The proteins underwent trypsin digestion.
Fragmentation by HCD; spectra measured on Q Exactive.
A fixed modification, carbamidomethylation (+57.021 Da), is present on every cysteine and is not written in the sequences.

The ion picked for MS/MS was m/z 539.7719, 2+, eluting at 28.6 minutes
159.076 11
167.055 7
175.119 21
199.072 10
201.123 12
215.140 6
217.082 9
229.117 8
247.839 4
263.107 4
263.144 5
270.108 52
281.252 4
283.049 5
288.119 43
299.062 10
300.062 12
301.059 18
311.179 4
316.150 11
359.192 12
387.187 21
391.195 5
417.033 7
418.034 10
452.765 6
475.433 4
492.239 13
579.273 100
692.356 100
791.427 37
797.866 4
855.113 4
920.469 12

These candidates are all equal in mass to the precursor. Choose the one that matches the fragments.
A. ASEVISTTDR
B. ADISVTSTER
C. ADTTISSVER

Candidate A. Matched b and y fragment ions: 10 for A, 4 for B and 3 for C.

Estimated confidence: 99%
Annotated peaks: 159.076: b2; 175.119: y1; 199.072: internal-SE-H2O; 201.123: internal-IS; 217.082: internal-SE; 229.117: internal-EV; 270.108: b3-H2O; 288.119: b3; 316.150: internal-SEV; 359.192: a4; 387.187: b4; 391.195: y3; 492.239: y4; 579.273: y5; 692.356: y6; 791.427: y7; 920.469: y8